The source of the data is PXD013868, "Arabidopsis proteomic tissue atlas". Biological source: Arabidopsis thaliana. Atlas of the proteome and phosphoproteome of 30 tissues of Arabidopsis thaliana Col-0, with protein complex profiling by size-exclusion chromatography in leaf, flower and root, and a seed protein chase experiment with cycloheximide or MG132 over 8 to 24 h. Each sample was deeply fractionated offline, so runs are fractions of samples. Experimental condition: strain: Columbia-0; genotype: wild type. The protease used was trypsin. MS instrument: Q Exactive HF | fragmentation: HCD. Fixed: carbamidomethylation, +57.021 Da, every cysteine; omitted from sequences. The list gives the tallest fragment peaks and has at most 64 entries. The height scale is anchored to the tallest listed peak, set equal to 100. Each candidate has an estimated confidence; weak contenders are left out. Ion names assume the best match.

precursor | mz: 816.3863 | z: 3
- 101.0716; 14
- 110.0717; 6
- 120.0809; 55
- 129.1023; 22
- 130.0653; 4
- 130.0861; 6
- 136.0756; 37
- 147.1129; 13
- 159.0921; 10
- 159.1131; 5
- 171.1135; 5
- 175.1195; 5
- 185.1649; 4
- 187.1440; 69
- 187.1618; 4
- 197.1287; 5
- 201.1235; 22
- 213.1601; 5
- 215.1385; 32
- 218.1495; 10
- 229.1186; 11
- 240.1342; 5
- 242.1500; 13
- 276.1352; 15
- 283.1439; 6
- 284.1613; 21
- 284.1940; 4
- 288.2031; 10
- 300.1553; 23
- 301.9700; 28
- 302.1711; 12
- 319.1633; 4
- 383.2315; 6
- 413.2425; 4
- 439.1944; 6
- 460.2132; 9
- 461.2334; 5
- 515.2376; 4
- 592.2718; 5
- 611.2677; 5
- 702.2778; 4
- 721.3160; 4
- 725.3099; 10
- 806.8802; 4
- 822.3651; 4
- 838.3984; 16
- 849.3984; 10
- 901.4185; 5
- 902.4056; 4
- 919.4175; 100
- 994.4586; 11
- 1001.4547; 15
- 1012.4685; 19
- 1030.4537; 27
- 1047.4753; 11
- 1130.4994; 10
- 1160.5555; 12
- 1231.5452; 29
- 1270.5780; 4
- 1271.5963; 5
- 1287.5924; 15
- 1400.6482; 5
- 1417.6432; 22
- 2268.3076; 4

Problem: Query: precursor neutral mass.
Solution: That works out to 2446.137 Da: (m/z − 1.00728) × 3.

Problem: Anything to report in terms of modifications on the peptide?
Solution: The answer is no.

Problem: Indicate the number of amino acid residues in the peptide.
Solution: Peptide length = 20 residues.

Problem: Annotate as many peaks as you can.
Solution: y1 +K = 147.1129, y2 +A = 218.1495, y4 +QD = 461.2334, y5 +M = 592.2718, y6 +E = 721.3160, y7 +T = 822.3651, y8 +P = 919.4175, y8²⁺ = 460.2132, y9 +Q = 1047.4753, y10 +I = 1160.5555, b7 = 849.3984, b8 +Y = 1012.4685, b10 +FQ = 1287.5924, y1-H2O = 129.1023, y1-NH3 = 130.0861, y2-NH3 = 201.1235, y8-H2O = 901.4185, y9-NH3 = 1030.4537, y9-H2O²⁺ = 515.2376, y11-NH3 = 1271.5963, b2-H2O = 240.1342, b8-H2O = 994.4586, b10-NH3 = 1270.5780, int. QI = 242.1500, int. FQ = 276.1352, int. YFQ = 439.1944, int. PTEMQD = 702.2778, imm. Q = 101.0716, imm. F = 120.0809, imm. Y = 136.0756

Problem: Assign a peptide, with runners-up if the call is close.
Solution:
1) EKLSEDFYFQIQPTEMQDAK [almost certain, 99%]
Probably co-isolated: TISVTEYLNYEDGK (2+), giving b2 = 215.1385, b3 = 302.1711, y3 = 319.1633, y5 = 611.2677, y6 = 725.3099, y7 = 838.3984, y8 = 1001.4547, y9 = 1130.4994, y10 = 1231.5452, y12 = 1417.6432